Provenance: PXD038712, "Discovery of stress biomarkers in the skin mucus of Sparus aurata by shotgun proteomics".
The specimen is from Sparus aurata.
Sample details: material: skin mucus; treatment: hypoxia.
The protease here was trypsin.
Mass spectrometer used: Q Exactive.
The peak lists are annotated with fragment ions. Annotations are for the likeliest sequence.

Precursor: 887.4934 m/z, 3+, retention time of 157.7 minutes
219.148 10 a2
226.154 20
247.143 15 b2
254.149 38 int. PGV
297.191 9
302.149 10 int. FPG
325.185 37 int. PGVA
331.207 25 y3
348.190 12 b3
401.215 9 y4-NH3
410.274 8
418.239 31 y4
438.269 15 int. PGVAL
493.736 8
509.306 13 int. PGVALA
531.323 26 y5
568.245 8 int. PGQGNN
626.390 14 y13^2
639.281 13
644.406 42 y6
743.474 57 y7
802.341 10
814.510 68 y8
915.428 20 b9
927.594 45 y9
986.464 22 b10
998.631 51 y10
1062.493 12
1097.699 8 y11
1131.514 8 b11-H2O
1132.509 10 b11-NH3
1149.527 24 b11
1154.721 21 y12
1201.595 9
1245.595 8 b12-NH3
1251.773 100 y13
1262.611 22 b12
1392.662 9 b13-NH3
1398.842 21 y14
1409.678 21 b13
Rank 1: VFTPGQGNNAYIFPGVALAVILSGVR
Certainty: confident, 99%
Molecular formula: C124H194N32O33; Calculated mass: 2659.4486 Da; Mass error: +3.7 ppm; Bond coverage: 17 of 25